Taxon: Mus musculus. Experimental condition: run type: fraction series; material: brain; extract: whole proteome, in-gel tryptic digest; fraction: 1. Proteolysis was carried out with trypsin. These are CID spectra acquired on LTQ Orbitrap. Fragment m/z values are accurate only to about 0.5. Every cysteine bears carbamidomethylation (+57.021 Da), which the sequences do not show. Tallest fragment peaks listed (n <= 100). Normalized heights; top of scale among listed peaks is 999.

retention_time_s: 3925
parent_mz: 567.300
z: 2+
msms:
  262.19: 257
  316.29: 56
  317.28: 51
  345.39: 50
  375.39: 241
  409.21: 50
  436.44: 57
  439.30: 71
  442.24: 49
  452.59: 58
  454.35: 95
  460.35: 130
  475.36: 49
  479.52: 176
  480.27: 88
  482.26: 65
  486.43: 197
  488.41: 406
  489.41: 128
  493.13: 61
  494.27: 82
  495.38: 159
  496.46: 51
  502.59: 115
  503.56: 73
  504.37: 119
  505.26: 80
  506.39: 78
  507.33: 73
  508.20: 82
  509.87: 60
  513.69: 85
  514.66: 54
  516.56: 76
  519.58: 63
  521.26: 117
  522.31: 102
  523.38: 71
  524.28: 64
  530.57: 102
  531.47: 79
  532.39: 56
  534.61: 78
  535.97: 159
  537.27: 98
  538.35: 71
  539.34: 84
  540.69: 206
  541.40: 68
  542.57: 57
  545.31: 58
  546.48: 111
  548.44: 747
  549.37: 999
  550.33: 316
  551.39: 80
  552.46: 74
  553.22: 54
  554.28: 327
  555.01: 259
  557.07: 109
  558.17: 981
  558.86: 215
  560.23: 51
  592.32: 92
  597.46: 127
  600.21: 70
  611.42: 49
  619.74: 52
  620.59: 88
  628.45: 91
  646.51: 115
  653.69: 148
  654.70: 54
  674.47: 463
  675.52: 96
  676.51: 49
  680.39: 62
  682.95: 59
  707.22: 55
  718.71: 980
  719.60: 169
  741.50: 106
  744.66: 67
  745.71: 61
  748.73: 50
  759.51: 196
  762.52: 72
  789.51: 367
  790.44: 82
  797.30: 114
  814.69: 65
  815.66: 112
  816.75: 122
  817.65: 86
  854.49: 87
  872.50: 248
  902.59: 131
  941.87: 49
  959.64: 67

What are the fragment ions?
262.19 is y2 +SR, 375.39 is y3 +I, 488.41 is y4 +L, 674.47 is y5 +W, 789.51 is y6 +D, 902.59 is y7 +L, 495.38 is y8(2+) +S, 345.39 is b4, 460.35 is b5 +D, 759.51 is b7 +WL, 872.50 is b8 +I, 959.64 is b9 +S, 442.24 is b5-18, 628.45 is b6-18, 741.50 is b7-18, 854.49 is b8-18, 558.17 is prec-18(2+), 489.41 is y4+i, 675.52 is y5+i, 790.44 is y6+i

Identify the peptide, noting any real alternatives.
{"SGSLDWLISR": "99%"}